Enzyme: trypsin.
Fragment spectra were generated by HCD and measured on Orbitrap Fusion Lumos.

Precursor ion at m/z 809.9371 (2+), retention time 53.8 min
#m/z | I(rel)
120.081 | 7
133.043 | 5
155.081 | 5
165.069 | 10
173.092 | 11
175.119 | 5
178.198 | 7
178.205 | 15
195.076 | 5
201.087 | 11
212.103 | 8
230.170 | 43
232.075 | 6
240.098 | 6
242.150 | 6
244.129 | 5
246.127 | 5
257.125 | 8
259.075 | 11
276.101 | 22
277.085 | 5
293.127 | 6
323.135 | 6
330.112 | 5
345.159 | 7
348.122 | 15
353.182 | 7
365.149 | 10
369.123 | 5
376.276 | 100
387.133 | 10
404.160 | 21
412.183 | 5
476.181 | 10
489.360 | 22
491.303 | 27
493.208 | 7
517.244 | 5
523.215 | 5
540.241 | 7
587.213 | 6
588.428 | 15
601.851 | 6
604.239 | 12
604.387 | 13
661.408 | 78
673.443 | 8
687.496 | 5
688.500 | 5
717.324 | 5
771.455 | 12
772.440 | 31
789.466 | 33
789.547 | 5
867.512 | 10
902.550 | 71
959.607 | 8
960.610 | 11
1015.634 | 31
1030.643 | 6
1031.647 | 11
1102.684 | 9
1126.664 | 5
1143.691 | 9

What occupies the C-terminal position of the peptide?
Lysine, K.

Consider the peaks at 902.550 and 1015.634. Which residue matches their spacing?
Observed difference: 113.084. Matching residue: leucine or isoleucine (L/I). Residue mass: 113.084.

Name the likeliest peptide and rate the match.
  AEM(ox)QQILQGLDK(tmt): 0.99

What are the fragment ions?
173.09 -> a2; 201.09 -> b2; 230.17 -> whole tag; 242.15 -> int. QI; 257.13 -> int. QQ; 259.08 -> int. EM(ox)-H2O; 276.10 -> int. M(ox)Q; 277.09 -> int. EM(ox); 330.11 -> b3-H2O; 348.12 -> b3; 376.28 -> y1; 404.16 -> int. M(ox)QQ; 412.18 -> b4-CH4SO; 476.18 -> b4; 491.30 -> y2; 517.24 -> int. M(ox)QQI; 540.24 -> b5-CH4SO; 587.21 -> b5-NH3; 604.24 -> b5; 604.39 -> y3; 661.41 -> y4; 717.32 -> b6; 771.46 -> y5-H2O; 772.44 -> y5-NH3; 789.47 -> y5; 902.55 -> y6; 1015.63 -> y7; 1126.66 -> y8-NH3; 1143.69 -> y8

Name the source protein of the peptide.
Argininosuccinate lyase (Asl, Q91YI0), residues 58 to 69.

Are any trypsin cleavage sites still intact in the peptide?
The peptide contains none.

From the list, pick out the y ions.
y1, y2, y3, y4, y5, y6, y7 and y8.

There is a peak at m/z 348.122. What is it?
m/z 348.122 is labelled b3, which refers to the first 3 residues (AEM), charge 1+.